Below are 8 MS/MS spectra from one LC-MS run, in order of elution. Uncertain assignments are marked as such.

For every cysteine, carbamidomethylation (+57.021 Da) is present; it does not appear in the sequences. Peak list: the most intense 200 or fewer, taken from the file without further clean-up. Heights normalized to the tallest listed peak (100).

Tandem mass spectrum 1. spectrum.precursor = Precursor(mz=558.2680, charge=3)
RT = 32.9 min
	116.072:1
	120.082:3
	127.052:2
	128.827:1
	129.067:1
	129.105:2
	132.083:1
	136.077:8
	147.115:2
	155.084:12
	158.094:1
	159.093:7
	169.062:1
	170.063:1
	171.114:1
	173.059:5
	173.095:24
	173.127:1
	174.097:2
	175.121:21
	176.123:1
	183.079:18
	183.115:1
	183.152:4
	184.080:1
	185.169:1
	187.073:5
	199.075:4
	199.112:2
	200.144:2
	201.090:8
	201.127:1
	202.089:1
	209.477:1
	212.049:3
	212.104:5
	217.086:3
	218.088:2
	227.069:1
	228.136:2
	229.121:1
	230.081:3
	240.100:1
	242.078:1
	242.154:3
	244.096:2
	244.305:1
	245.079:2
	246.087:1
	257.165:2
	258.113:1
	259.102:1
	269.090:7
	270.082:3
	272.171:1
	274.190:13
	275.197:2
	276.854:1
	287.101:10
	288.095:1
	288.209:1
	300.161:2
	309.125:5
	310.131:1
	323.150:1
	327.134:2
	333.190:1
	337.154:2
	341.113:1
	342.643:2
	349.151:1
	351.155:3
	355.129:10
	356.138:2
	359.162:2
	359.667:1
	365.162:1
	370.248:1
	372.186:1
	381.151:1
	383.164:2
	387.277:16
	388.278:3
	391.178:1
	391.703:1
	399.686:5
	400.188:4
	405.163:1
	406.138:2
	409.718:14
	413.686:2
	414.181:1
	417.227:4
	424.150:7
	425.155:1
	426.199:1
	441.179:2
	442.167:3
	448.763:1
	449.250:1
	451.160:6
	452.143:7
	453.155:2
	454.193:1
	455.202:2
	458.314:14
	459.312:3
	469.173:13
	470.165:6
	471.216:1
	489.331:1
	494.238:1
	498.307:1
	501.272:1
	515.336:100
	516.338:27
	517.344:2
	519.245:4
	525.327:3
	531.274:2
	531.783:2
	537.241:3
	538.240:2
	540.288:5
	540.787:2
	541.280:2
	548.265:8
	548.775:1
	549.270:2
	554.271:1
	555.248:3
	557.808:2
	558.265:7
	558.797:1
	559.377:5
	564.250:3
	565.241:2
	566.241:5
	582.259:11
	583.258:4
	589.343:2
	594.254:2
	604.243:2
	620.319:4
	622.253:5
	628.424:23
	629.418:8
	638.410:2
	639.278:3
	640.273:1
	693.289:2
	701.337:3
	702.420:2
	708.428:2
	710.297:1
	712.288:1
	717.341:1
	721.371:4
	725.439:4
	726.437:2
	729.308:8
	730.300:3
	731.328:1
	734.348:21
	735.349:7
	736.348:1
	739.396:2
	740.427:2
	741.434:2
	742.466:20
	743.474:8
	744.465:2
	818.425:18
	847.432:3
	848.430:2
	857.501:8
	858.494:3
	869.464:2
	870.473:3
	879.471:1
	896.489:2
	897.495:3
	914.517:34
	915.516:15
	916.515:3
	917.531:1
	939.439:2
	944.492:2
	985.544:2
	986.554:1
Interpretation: DQHGQYPIWMNQR
Conf.: 85%
Next best: something unlisted [15%]
Modified residues: none
Molecular formula: C73H105N23O21S
Backbone bonds with an ion: 9 of 12
Ions assigned: 136.08 (imm Y), 158.09 (y1-17), 159.09 (imm W), 175.12 (y1), 176.12 (y1 M+1), 227.07 (b2-17), 244.10 (b2), 359.16 (y5-17^2+), 359.67 (y5-17^2+ M+1), 365.16 (b6^2+), 381.15 (b3), 405.16 (b7-17^2+), 413.69 (b7^2+), 417.23 (y3), 548.27 (y4), 549.27 (y4 M+1), 554.27 (y8^2+), 558.27 (parent^3+), 566.24 (b5), 712.29 (b6-17), 729.31 (b6), 734.35 (y5), 735.35 (y5 M+1), 736.35 (y5 M+2), 847.43 (y6), 848.43 (y6 M+1), 939.44 (b8), 944.49 (y7)

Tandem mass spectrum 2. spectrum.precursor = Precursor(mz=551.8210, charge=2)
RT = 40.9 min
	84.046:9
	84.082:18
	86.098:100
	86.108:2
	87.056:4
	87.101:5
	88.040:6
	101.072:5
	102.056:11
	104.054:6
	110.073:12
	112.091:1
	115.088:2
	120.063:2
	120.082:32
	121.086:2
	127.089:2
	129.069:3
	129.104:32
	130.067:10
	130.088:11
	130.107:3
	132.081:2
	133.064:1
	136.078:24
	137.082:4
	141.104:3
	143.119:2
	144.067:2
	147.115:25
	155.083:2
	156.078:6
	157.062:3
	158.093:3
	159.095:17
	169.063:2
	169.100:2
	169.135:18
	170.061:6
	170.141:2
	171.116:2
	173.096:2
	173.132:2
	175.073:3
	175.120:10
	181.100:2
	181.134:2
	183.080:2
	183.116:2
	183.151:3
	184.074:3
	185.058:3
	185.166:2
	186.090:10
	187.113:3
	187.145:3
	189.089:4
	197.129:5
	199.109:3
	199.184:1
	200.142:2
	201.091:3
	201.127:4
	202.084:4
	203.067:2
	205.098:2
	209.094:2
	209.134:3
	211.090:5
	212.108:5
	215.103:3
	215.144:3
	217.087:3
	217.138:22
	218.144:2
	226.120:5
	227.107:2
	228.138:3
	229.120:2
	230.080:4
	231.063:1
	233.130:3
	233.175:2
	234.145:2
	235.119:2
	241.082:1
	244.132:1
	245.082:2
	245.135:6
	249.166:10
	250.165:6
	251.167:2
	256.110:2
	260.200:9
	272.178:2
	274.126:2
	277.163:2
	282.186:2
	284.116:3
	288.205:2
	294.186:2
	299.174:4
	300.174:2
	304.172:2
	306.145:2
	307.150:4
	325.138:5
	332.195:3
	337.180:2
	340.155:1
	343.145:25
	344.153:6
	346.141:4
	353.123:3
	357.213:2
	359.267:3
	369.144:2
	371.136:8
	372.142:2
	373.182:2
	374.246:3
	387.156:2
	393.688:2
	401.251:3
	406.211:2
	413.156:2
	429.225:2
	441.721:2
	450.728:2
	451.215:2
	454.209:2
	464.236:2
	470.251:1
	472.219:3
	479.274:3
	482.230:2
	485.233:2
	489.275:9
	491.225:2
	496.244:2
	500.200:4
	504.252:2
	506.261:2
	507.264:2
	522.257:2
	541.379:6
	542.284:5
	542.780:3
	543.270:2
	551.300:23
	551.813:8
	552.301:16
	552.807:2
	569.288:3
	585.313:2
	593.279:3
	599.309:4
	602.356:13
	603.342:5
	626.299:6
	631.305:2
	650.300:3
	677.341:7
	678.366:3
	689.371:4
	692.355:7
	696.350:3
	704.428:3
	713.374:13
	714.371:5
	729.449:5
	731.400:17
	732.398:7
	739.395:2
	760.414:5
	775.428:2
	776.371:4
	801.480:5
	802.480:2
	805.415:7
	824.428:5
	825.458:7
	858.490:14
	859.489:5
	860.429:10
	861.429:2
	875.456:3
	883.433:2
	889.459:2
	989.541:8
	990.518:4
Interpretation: IMEEQLVLK
Conf.: 80%
Next best: something unlisted [20%]
Ions assigned: 84.05 (imm E-18), 84.08 (imm K-17), 86.10 (imm L/I), 87.10 (imm L/I M+1), 101.07 (imm Q), 102.06 (imm E), 104.05 (imm M), 129.10 (y1-18), 130.09 (y1-17), 130.11 (y1-18 M+1), 147.12 (y1), 217.14 (a2), 218.14 (a2 M+1), 245.14 (b2), 260.20 (y2), 359.27 (y3), 369.14 (int. EEQ-18), 387.16 (int. EEQ), 551.81 (parent^2+), 729.45 (y6), 858.49 (y7), 859.49 (y7 M+1), 989.54 (y8)

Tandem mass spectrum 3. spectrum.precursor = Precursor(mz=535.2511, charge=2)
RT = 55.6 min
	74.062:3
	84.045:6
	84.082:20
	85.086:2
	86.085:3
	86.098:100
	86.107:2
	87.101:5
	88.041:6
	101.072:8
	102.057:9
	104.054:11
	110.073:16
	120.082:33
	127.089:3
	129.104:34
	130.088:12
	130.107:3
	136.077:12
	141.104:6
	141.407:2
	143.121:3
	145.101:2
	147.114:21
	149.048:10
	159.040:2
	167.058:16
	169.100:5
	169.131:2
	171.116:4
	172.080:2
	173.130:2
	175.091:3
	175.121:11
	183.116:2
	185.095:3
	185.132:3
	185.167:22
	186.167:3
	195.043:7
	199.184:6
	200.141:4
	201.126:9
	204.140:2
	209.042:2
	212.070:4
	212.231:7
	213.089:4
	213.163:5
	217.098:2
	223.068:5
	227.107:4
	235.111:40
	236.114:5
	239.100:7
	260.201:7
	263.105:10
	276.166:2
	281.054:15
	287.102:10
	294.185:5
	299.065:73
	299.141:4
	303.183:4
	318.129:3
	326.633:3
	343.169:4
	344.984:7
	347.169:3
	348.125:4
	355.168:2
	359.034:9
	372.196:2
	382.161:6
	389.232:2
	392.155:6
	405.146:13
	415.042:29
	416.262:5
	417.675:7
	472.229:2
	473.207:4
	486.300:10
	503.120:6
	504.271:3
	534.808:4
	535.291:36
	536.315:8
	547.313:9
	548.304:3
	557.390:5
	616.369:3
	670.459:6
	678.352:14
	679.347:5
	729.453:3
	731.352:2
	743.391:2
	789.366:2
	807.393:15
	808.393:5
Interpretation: DFEMMLQR
Conf.: 90%
Modified residues: none
Molecular formula: C45H72N12O14S2
Backbone bonds with an ion: 6 of 7
Ions assigned: 84.05 (imm E-18), 86.10 (imm L/I), 87.10 (imm L/I M+1), 88.04 (a1), 101.07 (imm Q), 102.06 (imm E), 104.05 (imm M), 120.08 (imm F), 175.12 (y1), 235.11 (a2), 236.11 (a2 M+1), 263.11 (b2), 303.18 (y2), 392.16 (b3), 416.26 (y3), 547.31 (y4), 678.35 (y5), 789.37 (y6-18), 807.39 (y6), 808.39 (y6 M+1)

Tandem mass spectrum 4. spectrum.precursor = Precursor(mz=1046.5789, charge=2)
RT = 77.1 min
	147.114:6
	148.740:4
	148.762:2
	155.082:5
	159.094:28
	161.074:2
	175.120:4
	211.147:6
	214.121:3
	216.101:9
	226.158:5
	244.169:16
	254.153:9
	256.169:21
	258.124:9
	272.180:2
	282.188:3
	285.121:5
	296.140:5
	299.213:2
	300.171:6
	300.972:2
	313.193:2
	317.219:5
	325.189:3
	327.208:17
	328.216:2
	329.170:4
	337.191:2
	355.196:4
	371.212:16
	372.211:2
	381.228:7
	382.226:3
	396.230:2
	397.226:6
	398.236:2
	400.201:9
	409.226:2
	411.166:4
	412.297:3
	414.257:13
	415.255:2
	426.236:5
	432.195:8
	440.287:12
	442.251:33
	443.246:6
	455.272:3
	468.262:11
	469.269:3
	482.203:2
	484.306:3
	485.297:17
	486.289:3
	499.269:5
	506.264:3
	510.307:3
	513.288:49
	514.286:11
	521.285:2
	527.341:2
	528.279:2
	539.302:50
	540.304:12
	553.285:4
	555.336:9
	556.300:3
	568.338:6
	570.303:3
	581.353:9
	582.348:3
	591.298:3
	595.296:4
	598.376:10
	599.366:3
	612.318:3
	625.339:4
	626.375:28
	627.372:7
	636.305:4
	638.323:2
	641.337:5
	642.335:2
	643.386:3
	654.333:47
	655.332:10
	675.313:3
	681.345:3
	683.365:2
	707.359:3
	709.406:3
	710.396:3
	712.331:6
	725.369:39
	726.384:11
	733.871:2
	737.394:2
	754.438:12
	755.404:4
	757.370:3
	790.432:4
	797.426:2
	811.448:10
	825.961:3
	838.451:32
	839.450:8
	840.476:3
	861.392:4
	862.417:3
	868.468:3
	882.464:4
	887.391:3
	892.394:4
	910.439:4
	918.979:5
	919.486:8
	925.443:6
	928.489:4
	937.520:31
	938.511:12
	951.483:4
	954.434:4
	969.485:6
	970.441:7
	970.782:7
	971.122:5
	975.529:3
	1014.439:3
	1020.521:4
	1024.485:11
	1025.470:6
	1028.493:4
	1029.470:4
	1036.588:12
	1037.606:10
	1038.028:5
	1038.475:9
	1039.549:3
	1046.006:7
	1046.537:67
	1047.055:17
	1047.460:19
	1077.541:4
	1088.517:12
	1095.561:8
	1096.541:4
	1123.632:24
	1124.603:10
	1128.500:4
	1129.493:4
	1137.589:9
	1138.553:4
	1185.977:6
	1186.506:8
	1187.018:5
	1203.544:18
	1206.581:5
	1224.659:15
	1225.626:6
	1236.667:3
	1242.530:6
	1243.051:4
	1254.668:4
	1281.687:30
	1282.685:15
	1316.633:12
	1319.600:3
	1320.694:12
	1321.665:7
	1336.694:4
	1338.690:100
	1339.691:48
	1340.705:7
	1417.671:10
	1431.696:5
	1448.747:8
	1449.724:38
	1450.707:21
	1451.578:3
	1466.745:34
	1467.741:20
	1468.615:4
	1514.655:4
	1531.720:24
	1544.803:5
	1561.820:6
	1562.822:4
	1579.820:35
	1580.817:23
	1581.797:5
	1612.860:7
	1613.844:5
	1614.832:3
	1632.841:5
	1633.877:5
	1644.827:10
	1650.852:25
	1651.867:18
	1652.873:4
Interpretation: AALWALQGGTSVVIAN[Deamidated]GTHPK
Conf.: 99%
Modified residues: deamidation on N16
Molecular formula: C94H150N26O28
Backbone bonds with an ion: 18 of 20
Ions assigned: 147.11 (y1), 159.09 (imm W), 216.10 (int. GGT), 226.16 (y2-18), 244.17 (y2), 256.17 (b3), 258.12 (int. WA), 272.18 (int. LW-28), 296.14 (int. GTH), 300.17 (int. LW), 371.21 (int. ALW), 381.23 (y3), 411.17 (int. N[Deamidated]GTH), 414.26 (a4), 442.25 (b4), 499.27 (int. WALQ), 513.29 (b5), 521.29 (y5-18), 539.30 (y5), 540.30 (y5 M+1), 598.38 (a6), 626.38 (b6), 636.31 (y6-18), 641.34 (y13^2+), 654.33 (y6), 655.33 (y6 M+1), 707.36 (y7-18), 725.37 (y7), 737.39 (b7-17), 754.44 (b7), 790.43 (y16^2+), 811.45 (b8), 825.96 (y17^2+), 838.45 (y8), 839.45 (y8 M+1), 840.48 (a9), 868.47 (b9), 918.98 (y18^2+), 919.49 (y9-18), 937.52 (y9), 975.53 (y19^2+), 1036.59 (y10), 1039.55 (b11-17), 1123.63 (y11), 1137.59 (b12-18), 1224.66 (y12), 1236.67 (b13-18), 1281.69 (y13), 1282.69 (y13 M+1), 1320.69 (y14-18), 1321.67 (y14-17), 1338.69 (y14), 1339.69 (y14 M+1), 1340.71 (y14 M+2), 1448.75 (y15-18), 1449.72 (y15-17), 1466.75 (y15), 1467.74 (y15 M+1), 1561.82 (y16-18), 1562.82 (y16-18 M+1), 1579.82 (y16), 1580.82 (y16 M+1), 1632.84 (y17-18), 1633.88 (y17-17), 1650.85 (y17), 1651.87 (y17 M+1), 1652.87 (y17 M+2)

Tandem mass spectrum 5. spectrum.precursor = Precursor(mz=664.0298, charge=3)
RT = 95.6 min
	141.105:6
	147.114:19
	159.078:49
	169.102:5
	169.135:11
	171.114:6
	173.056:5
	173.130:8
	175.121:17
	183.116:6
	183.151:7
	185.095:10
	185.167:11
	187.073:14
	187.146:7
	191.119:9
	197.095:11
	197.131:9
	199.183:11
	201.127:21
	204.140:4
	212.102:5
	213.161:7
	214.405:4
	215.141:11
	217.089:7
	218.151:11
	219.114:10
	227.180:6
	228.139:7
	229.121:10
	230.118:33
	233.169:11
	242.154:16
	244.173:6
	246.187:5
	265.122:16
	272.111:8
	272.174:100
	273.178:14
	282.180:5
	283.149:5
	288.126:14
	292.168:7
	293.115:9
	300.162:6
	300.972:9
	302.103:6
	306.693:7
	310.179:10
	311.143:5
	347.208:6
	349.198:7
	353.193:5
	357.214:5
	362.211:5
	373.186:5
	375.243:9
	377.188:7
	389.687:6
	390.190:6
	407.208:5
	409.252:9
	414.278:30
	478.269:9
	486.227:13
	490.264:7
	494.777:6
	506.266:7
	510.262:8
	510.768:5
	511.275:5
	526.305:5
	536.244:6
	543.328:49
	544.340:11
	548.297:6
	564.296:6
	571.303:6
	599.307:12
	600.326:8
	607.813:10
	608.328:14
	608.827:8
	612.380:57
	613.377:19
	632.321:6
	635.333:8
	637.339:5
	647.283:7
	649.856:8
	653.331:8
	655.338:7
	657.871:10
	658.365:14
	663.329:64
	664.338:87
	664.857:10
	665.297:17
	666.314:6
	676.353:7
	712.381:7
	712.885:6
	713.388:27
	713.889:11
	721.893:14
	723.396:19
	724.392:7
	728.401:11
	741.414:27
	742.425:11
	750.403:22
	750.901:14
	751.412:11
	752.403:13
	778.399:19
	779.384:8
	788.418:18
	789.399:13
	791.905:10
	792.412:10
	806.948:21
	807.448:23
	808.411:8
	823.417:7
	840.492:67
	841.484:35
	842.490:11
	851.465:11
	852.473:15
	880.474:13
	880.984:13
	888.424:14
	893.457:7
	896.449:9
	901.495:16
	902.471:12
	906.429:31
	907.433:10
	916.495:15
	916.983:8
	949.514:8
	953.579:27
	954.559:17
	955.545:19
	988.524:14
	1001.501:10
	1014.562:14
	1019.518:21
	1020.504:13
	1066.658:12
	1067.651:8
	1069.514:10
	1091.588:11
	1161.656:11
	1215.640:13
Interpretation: TGEFLQVGGIHVVYDLSR
Conf.: 90%
Modified residues: none
Molecular formula: C90H140N24O27
Backbone bonds with an ion: 12 of 17
Ions assigned: 159.08 (b2), 175.12 (y1), 288.13 (b3), 375.24 (y3), 490.26 (y4), 571.30 (y10-17^2+), 608.33 (y11^2+), 608.83 (y11^2+ M+1), 653.33 (y5), 657.87 (y12^2+), 713.39 (y13-17^2+), 713.89 (y13-17^2+ M+1), 721.89 (y13^2+), 752.40 (y6), 808.41 (b15^2+), 851.47 (y7), 916.50 (y16^2+), 988.52 (y8), 1215.64 (y11)

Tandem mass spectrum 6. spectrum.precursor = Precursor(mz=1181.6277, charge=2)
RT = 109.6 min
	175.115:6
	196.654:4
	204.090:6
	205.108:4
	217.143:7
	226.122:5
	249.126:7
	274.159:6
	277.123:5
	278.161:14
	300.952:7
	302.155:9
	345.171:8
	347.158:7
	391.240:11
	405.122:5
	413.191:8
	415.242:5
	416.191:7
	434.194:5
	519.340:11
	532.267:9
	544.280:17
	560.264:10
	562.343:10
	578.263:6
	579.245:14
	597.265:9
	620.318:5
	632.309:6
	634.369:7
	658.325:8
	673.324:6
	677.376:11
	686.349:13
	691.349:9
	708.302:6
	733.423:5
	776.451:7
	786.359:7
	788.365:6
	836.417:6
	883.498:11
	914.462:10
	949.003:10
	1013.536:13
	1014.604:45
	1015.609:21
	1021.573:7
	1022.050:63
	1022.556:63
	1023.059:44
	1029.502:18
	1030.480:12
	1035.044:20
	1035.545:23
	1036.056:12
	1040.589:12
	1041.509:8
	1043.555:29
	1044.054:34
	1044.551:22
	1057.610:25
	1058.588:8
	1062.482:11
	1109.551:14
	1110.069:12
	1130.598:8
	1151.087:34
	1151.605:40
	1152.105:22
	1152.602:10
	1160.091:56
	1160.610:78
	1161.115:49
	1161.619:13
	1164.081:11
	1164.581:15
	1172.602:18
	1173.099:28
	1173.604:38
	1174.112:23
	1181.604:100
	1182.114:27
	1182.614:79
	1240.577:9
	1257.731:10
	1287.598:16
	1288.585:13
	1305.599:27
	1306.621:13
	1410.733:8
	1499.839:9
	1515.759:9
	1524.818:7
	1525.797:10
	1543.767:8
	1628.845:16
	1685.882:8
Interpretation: EFPGFLENQKDPLAVDK[Carbamyl]IMK
Conf.: 40%
Next best: something unlisted [60%]
Ions assigned: 249.13 (a2), 277.12 (b2), 391.24 (y3), 413.19 (b4-18), 544.28 (int. PGFLE), 560.26 (b5-18), 562.34 (y4), 578.26 (b5), 658.33 (int. PGFLEN), 673.32 (b6-18), 677.38 (y5), 691.35 (b6), 776.45 (y6), 1035.04 (y18-17^2+), 1035.55 (y18-17^2+ M+1), 1040.59 (y9-17), 1043.56 (y18^2+), 1044.05 (y18^2+ M+1), 1044.55 (y18^2+ M+2), 1057.61 (y9), 1062.48 (b9), 1172.60 (parent-18^2+), 1173.10 (parent-18^2+ M+1), 1173.60 (parent-18^2+ M+2), 1174.11 (parent-18^2+ M+3), 1287.60 (b11-18), 1288.59 (b11-17), 1305.60 (b11), 1515.76 (b13), 1524.82 (y13-18), 1525.80 (y13-17), 1685.88 (b15)

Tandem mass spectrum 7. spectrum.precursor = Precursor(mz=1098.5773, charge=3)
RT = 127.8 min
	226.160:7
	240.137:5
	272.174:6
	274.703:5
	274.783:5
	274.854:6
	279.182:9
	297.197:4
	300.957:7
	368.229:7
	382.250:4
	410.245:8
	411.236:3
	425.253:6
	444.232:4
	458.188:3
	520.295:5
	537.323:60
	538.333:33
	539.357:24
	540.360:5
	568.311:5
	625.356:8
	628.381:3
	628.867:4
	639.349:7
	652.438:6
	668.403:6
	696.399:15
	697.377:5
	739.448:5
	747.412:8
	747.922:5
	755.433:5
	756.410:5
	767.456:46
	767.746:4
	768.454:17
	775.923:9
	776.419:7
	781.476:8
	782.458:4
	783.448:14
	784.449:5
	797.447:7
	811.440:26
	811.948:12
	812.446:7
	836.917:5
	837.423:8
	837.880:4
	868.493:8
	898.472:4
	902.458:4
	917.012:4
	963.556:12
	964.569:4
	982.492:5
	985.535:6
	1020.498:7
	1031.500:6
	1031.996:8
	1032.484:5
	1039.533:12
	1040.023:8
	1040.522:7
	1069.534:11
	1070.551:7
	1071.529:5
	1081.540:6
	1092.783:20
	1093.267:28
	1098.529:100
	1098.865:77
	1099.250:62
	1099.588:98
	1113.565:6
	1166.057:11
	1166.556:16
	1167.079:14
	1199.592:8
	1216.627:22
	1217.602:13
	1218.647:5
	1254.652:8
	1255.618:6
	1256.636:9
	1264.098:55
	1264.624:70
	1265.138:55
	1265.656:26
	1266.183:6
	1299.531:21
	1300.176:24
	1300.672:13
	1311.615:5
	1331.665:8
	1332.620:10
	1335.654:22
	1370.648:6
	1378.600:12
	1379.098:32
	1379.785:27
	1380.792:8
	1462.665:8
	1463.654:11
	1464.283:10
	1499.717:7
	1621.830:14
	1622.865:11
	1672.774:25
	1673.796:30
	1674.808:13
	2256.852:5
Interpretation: none found

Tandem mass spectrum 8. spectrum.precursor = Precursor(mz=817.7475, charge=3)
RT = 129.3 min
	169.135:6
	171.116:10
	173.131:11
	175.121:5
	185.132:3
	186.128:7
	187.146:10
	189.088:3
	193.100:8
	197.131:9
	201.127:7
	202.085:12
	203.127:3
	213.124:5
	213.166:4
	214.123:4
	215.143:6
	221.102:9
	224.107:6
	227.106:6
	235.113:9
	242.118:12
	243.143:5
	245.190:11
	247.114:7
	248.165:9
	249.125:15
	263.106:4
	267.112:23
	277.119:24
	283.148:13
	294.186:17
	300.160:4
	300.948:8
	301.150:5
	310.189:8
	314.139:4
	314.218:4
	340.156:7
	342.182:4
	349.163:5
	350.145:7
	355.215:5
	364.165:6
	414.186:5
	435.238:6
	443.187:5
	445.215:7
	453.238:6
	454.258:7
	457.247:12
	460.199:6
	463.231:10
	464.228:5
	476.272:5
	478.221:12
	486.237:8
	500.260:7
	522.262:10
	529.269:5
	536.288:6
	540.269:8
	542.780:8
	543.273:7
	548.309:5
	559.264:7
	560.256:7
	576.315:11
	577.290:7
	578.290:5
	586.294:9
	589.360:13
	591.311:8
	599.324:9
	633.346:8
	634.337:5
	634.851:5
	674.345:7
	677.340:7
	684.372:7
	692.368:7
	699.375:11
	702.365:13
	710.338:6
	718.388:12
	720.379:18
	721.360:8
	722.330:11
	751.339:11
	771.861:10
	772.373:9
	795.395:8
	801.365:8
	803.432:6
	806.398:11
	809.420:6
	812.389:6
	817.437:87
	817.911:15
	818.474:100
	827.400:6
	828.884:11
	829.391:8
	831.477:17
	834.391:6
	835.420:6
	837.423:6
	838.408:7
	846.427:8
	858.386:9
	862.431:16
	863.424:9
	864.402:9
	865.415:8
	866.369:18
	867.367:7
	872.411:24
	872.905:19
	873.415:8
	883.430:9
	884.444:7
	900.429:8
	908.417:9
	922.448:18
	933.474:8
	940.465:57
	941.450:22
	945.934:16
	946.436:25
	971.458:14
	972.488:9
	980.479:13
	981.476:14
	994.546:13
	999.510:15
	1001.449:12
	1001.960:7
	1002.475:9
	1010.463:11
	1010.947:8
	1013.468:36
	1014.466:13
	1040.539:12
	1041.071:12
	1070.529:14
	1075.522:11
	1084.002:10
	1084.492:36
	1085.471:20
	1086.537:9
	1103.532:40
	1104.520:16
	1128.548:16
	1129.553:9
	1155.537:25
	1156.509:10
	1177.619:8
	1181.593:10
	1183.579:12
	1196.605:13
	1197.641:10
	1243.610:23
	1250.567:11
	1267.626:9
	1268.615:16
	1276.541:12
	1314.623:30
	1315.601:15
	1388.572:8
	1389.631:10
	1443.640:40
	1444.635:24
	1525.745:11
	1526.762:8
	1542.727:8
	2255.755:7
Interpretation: VAN[Deamidated]GQYSHLVLLAAFDCIDDTK
Conf.: 80%
Next best: something unlisted [20%]
Ions assigned: 171.12 (b2), 248.17 (y2), 478.22 (y4), 486.24 (b9^2+), 591.31 (y5), 684.37 (b13^2+), 751.34 (y6), 858.39 (b8), 866.37 (y7), 867.37 (y7 M+1), 922.45 (b17-17^2+), 971.46 (b9), 1070.53 (b10), 1084.49 (y9), 1250.57 (y11-18), 1268.62 (y11)

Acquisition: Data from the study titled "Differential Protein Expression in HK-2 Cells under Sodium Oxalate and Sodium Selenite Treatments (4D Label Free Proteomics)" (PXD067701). The biological source of the sample is Homo sapiens. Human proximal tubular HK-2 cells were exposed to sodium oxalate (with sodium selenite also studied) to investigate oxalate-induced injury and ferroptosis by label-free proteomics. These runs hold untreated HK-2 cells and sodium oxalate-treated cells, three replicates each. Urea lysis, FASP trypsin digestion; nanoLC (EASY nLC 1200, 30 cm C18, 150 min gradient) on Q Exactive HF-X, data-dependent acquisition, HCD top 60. Sample details: strain: HK-2; material: cells; treatment: sodium oxalate. Digested with trypsin. Ion dissociation was performed by HCD.